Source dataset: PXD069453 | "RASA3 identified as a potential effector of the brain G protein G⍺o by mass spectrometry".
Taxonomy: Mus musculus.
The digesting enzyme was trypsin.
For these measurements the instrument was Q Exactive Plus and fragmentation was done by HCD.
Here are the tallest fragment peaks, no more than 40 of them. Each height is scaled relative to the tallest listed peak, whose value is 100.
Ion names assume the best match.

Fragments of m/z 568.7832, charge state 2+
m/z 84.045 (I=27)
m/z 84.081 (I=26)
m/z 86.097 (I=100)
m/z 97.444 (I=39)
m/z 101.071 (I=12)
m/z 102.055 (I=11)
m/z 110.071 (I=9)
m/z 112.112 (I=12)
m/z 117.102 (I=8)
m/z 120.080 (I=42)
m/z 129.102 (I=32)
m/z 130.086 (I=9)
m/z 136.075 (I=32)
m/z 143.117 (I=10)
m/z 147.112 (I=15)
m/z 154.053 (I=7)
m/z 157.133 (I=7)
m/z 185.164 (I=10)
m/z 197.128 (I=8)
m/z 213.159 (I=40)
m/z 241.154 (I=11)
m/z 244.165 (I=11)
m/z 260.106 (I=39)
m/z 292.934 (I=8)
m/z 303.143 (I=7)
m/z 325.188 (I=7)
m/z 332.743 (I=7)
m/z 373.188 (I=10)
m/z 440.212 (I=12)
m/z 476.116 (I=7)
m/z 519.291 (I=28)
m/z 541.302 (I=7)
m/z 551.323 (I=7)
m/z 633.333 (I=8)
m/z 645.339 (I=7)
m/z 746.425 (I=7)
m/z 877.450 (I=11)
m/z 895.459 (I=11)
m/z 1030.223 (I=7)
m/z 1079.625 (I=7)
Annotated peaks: y1 at 147.112; y4 at 519.291; y5 at 633.333; y7 at 877.450; b2 at 260.106; y1-H2O at 129.102; y1-NH3 at 130.086; LNP internal at 325.188; PFQ internal at 373.188; Q-NH3 immonium at 84.045; K-NH3 immonium at 84.081; L/I immonium at 86.097; Q immonium at 101.071; F immonium at 120.080
Matches:
  VC(+57.02)MLNPFQK (confidence 99%)
Calculated mass: 1135.5518 Da; Intensity explained: 54%; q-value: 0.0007; Precursor neutral mass: 1135.552 Da; Order taken from the database: V1-C2, M3-L4, P6-Q8